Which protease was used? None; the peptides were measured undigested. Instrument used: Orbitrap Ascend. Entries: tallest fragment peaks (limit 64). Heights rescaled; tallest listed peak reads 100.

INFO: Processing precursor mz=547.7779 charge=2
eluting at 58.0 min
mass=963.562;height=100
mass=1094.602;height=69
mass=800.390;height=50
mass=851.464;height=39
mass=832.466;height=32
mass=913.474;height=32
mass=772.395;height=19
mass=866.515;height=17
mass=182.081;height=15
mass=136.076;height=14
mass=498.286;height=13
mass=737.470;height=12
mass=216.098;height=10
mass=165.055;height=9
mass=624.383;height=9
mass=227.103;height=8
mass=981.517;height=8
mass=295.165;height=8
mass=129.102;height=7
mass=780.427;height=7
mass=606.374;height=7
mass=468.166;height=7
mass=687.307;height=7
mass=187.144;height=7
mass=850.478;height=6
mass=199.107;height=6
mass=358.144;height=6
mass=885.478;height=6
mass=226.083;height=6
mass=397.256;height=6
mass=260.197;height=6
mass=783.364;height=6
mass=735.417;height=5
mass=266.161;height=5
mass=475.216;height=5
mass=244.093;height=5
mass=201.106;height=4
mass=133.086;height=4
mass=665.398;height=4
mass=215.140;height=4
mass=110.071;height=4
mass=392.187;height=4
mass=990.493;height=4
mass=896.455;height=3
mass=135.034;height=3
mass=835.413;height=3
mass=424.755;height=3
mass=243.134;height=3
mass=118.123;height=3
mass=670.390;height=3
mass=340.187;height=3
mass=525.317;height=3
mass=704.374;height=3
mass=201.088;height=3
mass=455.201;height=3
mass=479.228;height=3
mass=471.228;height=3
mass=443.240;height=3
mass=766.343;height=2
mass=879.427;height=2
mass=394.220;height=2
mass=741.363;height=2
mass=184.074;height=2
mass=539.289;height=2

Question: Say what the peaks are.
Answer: 182.081 y_1 +Y; 295.165 y_2 +I; 665.398 y_5 +RTL; 780.427 y_6 +D; 851.464 y_7 +A; 244.093 b_2 +NE; 687.307 b_6; 800.390 b_7 +L; 913.474 b_8 +I; 226.083 b_2-H2O; 783.364 b_7-NH3; 392.187 b_7-NH3++; 896.455 b_8-NH3; 216.098 a_2; 772.395 a_7; 885.478 a_8; 136.076 immonium Y

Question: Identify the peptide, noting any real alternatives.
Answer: NEADRTLIY
Reliability: very high, 99%
Likely also present: MPELVQHKL (2+, m/z 547.81): 260.197 y_2; 358.144 b_3; 397.256 y_3; 471.228 b_4; 525.317 y_4; 624.383 y_5; 737.470 y_6; 835.413 b_7; 866.515 y_7; 963.562 y_8